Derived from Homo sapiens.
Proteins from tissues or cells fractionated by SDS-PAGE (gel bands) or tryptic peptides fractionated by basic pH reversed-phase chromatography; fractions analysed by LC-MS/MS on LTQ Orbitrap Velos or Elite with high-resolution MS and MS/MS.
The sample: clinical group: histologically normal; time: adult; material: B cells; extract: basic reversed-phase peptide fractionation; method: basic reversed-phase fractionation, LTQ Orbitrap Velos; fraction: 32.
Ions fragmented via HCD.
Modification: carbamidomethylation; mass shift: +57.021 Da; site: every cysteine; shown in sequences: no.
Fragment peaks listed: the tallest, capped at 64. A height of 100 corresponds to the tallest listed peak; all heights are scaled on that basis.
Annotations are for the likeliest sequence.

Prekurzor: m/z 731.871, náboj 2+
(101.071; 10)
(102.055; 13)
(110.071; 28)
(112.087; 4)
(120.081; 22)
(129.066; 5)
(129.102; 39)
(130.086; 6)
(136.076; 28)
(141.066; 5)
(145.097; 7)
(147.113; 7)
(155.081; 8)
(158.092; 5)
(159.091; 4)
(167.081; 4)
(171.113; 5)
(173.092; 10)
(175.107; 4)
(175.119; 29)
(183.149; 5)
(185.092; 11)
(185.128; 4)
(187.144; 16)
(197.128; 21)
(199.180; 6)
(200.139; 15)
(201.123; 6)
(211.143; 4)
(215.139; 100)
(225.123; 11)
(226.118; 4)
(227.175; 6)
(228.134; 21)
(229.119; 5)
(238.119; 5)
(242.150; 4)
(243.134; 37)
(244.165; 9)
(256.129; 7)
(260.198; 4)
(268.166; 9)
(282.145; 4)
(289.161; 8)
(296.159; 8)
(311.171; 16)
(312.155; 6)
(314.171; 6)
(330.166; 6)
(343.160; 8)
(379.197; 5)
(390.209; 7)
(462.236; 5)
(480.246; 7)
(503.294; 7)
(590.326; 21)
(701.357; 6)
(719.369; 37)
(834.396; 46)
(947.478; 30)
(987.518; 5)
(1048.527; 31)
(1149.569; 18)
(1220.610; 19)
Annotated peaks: 175.119 [y1], 289.161 [y2], 390.209 [y3], 503.294 [y4], 590.326 [y5], 719.369 [y6], 834.396 [y7], 947.478 [y8], 1048.527 [y9], 1149.569 [y10], 1220.610 [y11], 243.134 [b2], 314.171 [b3], 158.092 [y1-NH3], 701.357 [y6-H2O], 225.123 [b2-H2O], 296.159 [b3-H2O], 102.055 [a1], 215.139 [a2], 145.097 [internal AT-CO], 155.081 [internal AT-H2O], 173.092 [internal AT], 185.128 [internal LA], 201.123 [internal SL], 229.119 [internal LD], 312.155 [internal TLD-H2O], 330.166 [internal TLD], 112.087 [imm R-NH3]
Suggested sequence: ELATTLDESLTNR
Assignment confidence: 99%
Competing matches: n/a
Elemental formula: C60H103N17O25
Theoretical neutral mass: 1461.7311 Da